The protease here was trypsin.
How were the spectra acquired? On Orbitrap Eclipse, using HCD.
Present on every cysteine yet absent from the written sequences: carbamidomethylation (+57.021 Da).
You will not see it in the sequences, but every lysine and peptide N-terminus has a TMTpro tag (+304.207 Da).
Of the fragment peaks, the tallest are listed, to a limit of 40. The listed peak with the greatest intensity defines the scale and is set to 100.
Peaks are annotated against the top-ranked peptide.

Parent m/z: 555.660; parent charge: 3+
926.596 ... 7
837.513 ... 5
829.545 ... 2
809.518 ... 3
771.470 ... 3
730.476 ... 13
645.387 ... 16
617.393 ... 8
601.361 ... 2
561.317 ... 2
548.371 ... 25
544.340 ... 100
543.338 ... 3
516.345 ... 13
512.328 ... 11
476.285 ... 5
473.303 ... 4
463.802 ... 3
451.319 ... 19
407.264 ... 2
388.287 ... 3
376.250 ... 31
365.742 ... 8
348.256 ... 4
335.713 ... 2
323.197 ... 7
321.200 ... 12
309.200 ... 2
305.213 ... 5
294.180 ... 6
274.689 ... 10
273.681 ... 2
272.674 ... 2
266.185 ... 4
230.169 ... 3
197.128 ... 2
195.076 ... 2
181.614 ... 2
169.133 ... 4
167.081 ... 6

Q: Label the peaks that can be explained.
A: 169.133: int PV-CO | 197.128: int PV | 274.689: y2 2+ | 294.180: int PPV | 305.213: cleaved tag | 309.200: y3-H3PO4 2+ | 348.256: a1 | 365.742: y4-H3PO4 2+ | 376.250: b1 | 407.264: int PPVL | 451.319: y1 | 463.802: y6-H3PO4 2+ | 473.303: b2 | 512.328: y7-H3PO4 2+ | 516.345: a3 | 544.340: b3 | 548.371: y2 | 561.317: y7 2+ | 617.393: y3-H3PO4 | 730.476: y4-H3PO4 | 809.518: a6 | 829.545: y5-H3PO4 | 837.513: b6 | 926.596: y6-H3PO4

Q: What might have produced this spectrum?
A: APAPPVLS(+79.97)PK
Conf.: confident

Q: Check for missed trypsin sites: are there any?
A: No, none.

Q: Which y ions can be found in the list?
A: y1, y2 and y7.

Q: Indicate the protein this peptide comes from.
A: EH domain-binding protein 1 (EHBP1, Q8NDI1), residues 401 to 410.